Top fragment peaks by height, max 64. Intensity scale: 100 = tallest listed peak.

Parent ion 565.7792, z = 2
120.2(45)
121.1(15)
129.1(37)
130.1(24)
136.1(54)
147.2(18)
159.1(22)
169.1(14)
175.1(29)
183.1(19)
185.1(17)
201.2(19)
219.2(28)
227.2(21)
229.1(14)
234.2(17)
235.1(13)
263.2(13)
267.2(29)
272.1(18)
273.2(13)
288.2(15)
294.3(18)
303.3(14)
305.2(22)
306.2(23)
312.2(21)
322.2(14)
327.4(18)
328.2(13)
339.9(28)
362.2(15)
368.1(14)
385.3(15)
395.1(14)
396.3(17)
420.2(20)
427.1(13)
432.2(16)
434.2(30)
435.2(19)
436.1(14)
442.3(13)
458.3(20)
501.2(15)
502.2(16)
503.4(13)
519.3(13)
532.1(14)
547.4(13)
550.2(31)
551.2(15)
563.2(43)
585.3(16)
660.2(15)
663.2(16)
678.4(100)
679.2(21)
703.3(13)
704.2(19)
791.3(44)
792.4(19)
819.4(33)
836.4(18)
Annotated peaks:
ion	m/z
y1	147.2
y2	303.3
y3	434.2
y4	563.2
y5	678.4
y6	791.3
y6++	396.3
b2	227.2
y1-H2O	129.1
b3-H2O	322.2
b5-H2O	550.2
a3	312.2
b3 or y5++	339.9
y6 M+1	792.4
Leading candidate: [Ammonia-loss]-QDILDEMRK
Conf.: 0.99
Elemental formula: C47H79N13O17S | Matched intensity: 32% | Backbone bonds with an ion: 7 of 8 | Source protein: Protein enabled homolog (Enah, Q03173) | Taxon: Mus musculus

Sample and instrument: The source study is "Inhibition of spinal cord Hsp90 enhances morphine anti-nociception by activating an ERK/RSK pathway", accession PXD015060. The material is from Mus musculus. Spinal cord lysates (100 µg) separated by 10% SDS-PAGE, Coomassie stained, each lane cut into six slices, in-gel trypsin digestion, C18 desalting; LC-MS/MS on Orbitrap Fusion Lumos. Recorded for this sample: material: spinal cord lysate; extract: SDS-PAGE gel slice, in-gel trypsin digest. MS instrument: Orbitrap Fusion Lumos. Expect fragment mass errors of up to 0.5 m/z.